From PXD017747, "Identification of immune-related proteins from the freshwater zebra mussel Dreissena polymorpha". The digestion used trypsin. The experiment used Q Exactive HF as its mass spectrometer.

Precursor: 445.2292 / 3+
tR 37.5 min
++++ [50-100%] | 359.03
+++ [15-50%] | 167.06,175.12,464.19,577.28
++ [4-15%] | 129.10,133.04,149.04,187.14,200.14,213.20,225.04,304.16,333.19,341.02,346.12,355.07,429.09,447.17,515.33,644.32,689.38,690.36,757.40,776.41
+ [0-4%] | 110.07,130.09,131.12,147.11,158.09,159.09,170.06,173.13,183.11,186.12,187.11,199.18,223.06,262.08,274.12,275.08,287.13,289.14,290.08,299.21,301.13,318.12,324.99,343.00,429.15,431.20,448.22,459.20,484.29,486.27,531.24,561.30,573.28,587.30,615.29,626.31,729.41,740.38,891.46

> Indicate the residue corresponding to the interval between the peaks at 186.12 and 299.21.
The gap equals 113.09 and corresponds to leucine or isoleucine (L/I), which has a residue mass of 113.08.

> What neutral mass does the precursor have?
1332.666 Da, i.e. (m/z − 1.00728) × 3.

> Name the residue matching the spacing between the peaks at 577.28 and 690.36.
The spacing comes out at 113.08. That corresponds to leucine or isoleucine (L/I), residue mass 113.08.

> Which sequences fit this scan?
GKLC[+57.0215]GGALLC[+57.0215]ER (prob. 98%)

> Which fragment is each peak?
133.04 -> immonium C(cam), 158.09 -> y1-NH3+, 175.12 -> y1+, 186.12 -> b2+, 275.08 -> internal C[+57.0215]GG, 287.13 -> y2-NH3+, 289.14 -> y4++, 299.21 -> b3+, 304.16 -> y2+, 346.12 -> internal C[+57.0215]GGA, 447.17 -> y3-NH3+, 464.19 -> y3+, 573.28 -> b6+, 577.28 -> y4+, 626.31 -> b7-H2O+, 644.32 -> b7+, 690.36 -> y5+, 729.41 -> a8+, 740.38 -> b8-NH3+, 757.40 -> b8+

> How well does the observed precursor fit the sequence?
theoretical_mz=445.2287; error=+1.2 ppm.

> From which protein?
Peptidase S1 domain-containing protein (DPMN_149688, A0A9D4FGA7), residues 197 to 208.